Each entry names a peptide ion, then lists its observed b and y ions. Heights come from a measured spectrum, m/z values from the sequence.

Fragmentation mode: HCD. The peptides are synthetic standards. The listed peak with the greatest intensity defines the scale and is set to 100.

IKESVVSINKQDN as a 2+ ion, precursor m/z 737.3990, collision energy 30
133.061 : 59 <y1>; 242.186 : 56 <b2>; 248.088 : 21 <y2>;
371.229 : 48 <b3>; 504.241 : 35 <y4>; 557.329 : 31 <b5>;
618.284 : 46 <y5>; 656.398 : 48 <b6>; 671.372 : 50 <b12^2>;
680.857 : 93 <y12^2>; 818.400 : 100 <y7>; 917.469 : 82 <y8>;
1103.569 : 37 <y10>; 1232.612 : 67 <y11>

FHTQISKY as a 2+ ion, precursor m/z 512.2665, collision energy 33
182.081 : 28 <y1>; 285.135 : 100 <b2>; 310.176 : 22 <y2>;
357.682 : 1 <b6^2>; 386.182 : 15 <b3>; 397.208 : 18 <y3>;
421.730 : 6 <b7^2>; 438.732 : 31 <y7^2>; 510.292 : 8 <y4>;
514.241 : 20 <b4>; 627.325 : 18 <b5>; 638.351 : 6 <y5>;
714.357 : 14 <b6>; 739.398 : 39 <y6>; 842.452 : 5 <b7>;
876.457 : 5 <y7>

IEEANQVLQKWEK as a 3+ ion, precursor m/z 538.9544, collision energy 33
147.113 : 33 <y1>; 243.134 : 64 <b2>; 276.155 : 25 <y2>;
372.177 : 7 <b3>; 416.240 : 6 <y6^2>; 462.235 : 51 <y3>;
465.774 : 3 <y7^2>; 529.803 : 9 <y8^2>; 557.257 : 3 <b5>;
586.825 : 33 <y9^2>; 590.330 : 44 <y4>; 622.343 : 47 <y10^2>;
670.354 : 3 <b11^2>; 686.865 : 87 <y11^2>; 718.388 : 37 <y5>;
751.386 : 86 <y12^2>; 831.472 : 100 <y6>; 930.541 : 54 <y7>;
1058.599 : 14 <y8>; 1172.642 : 12 <y9>; 1243.679 : 8 <y10>

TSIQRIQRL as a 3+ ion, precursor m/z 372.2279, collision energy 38
132.102 : 5 <y1>; 189.087 : 8 <b2>; 288.203 : 7 <y2>;
343.227 : 5 <y5^2>; 407.256 : 100 <y6^2>; 416.262 : 37 <y3>;
463.798 : 23 <y7^2>; 507.314 : 29 <y8^2>; 529.346 : 25 <y4>;
699.415 : 2 <b6>

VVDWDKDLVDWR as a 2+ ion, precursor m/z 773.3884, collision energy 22
175.119 : 4 <y1>; 199.144 : 4 <b2>; 314.171 : 5 <b3>;
361.198 : 100 <y2>; 476.225 : 4 <y3>; 500.250 : 3 <b4>;
575.294 : 4 <y4>; 615.277 : 8 <b5>; 616.807 : 14 <y9^2>;
674.320 : 26 <y10^2>; 688.378 : 6 <y5>; 723.854 : 7 <y11^2>;
743.372 : 3 <b6>; 803.405 : 10 <y6>; 858.399 : 7 <b7>;
931.500 : 9 <y7>; 971.483 : 4 <b8>; 1046.526 : 5 <y8>;
1070.552 : 6 <b9>; 1185.579 : 74 <b10>; 1232.606 : 4 <y9>;
1347.633 : 7 <y10>; 1371.658 : 1 <b11>

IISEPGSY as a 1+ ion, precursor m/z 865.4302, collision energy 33
182.081 : 5 <y1>; 227.175 : 13 <b2>; 269.113 : 14 <y2>;
314.207 : 6 <b3>; 326.135 : 7 <y3>; 423.187 : 100 <y4>;
443.250 : 2 <b4>; 552.230 : 1 <y5>; 684.356 : 1 <b7>

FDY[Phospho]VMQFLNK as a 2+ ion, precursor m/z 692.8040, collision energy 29
147.113 : 21 <y1>; 261.156 : 57 <y2>; 263.103 : 38 <b2>;
374.240 : 26 <y3>; 506.132 : 100 <b3>; 521.308 : 55 <y4>;
605.201 : 41 <b4>; 619.270 : 4 <y9^2>; 649.367 : 35 <y5>;
736.241 : 10 <b5>; 780.407 : 83 <y6>; 864.300 : 23 <b6>;
879.476 : 48 <y7>; 1011.368 : 15 <b7>; 1122.505 : 63 <y8>;
1124.452 : 5 <b8>; 1237.532 : 46 <y9>

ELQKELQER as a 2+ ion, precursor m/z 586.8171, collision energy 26
175.119 : 17 <y1>; 243.134 : 14 <b2>; 304.162 : 12 <y2>;
371.193 : 21 <b3>; 401.725 : 13 <y6^2>; 432.220 : 22 <y3>;
465.754 : 58 <y7^2>; 499.287 : 6 <b4>; 522.296 : 48 <y8^2>;
545.304 : 52 <y4>; 628.330 : 16 <b5>; 674.347 : 100 <y5>;
741.414 : 5 <b6>; 802.442 : 91 <y6>; 869.473 : 3 <b7>;
930.500 : 35 <y7>; 998.515 : 6 <b8>

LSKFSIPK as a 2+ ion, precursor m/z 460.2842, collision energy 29
147.113 : 23 <y1>; 201.123 : 16 <b2>; 244.166 : 100 <y2>;
329.218 : 5 <b3>; 357.250 : 5 <y3>; 360.226 : 33 <y6^2>;
403.742 : 44 <y7^2>; 444.282 : 8 <y4>; 476.287 : 22 <b4>;
563.319 : 23 <b5>; 591.350 : 47 <y5>; 676.403 : 21 <b6>;
719.445 : 33 <y6>; 806.477 : 44 <y7>

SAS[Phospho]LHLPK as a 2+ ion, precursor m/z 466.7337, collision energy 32
147.113 : 34 <y1>; 159.076 : 19 <b2>; 244.166 : 100 <y2>;
247.658 : 3 <y4^2>; 304.200 : 3 <y5^2>; 326.075 : 2 <b3>;
357.250 : 30 <y3>; 387.699 : 3 <y6^2>; 494.309 : 18 <y4>;
576.218 : 10 <b5>; 607.393 : 18 <y5>; 774.391 : 6 <y6>

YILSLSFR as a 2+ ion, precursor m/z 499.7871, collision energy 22
277.155 : 48 <b2>; 322.187 : 1 <y2>; 361.713 : 4 <y6^2>;
390.239 : 6 <b3>; 409.219 : 7 <y3>; 418.255 : 1 <y7^2>;
477.271 : 2 <b4>; 522.303 : 7 <y4>; 609.336 : 29 <y5>;
722.420 : 100 <y6>; 835.504 : 3 <y7>

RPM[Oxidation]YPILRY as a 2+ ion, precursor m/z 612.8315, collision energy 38
182.081 : 37 <y1>; 254.161 : 10 <b2>; 282.634 : 7 <b4^2>;
331.160 : 10 <b5^2>; 331.205 : 7 <y5^2>; 338.182 : 13 <y2>;
401.197 : 10 <b3>; 412.737 : 4 <y6^2>; 451.266 : 10 <y3>;
522.295 : 25 <b8^2>; 534.781 : 7 <y8^2>; 564.260 : 63 <b4>;
564.350 : 6 <y4>; 661.403 : 100 <y5>; 774.397 : 57 <b6>;
824.466 : 79 <y6>; 887.481 : 24 <b7>; 971.502 : 7 <y7>

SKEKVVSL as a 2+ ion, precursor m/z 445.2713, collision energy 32
132.102 : 52 <y1>; 216.134 : 29 <b2>; 219.134 : 100 <y2>;
286.674 : 4 <b5^2>; 318.202 : 5 <y3>; 336.208 : 9 <b6^2>;
345.177 : 16 <b3>; 379.724 : 7 <b7^2>; 401.755 : 14 <y7^2>;
417.271 : 3 <y4>; 473.272 : 14 <b4>; 545.366 : 12 <y5>;
572.340 : 33 <b5>; 671.409 : 41 <b6>; 674.408 : 46 <y6>;
758.441 : 21 <b7>; 802.503 : 2 <y7>

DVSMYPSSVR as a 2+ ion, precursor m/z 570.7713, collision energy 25
175.119 : 2 <y1>; 215.103 : 27 <b2>; 273.156 : 2 <y5^2>;
302.135 : 23 <b3>; 354.687 : 11 <y6^2>; 433.175 : 9 <b4>;
448.251 : 3 <y4>; 463.724 : 5 <y8^2>; 545.304 : 100 <y5>;
596.238 : 6 <b5>; 708.367 : 54 <y6>; 839.408 : 19 <y7>;
926.440 : 63 <y8>